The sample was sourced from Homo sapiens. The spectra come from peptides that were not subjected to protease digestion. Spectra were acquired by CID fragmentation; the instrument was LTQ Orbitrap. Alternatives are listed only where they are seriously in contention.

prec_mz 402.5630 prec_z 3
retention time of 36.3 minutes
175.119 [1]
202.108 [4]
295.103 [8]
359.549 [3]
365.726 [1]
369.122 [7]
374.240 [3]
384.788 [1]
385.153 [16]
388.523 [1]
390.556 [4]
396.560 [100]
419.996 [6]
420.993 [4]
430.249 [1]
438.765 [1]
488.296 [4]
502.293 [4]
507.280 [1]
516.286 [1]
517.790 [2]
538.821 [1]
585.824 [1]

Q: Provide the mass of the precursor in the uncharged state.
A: It comes to 1204.667 Da, via (m/z − 1.00728) × 3.

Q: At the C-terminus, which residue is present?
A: R = arginine.

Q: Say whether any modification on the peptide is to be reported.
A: No, nothing to report.

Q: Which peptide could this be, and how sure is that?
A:
* ETVERIFRR (99%)

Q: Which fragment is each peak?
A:
* 175.119 = y1 +R
* 374.240 = y5 2+
* 438.765 = y6 2+ +E
* 488.296 = y7 2+ +V
* 538.821 = y8 2+ +T
* 359.549 = y8 3+
* 516.286 = b8 2+
* 365.726 = y5-NH3 2+
* 430.249 = y6-NH3 2+
* 507.280 = b8-H2O 2+
* 396.560 = parent-H2O 3+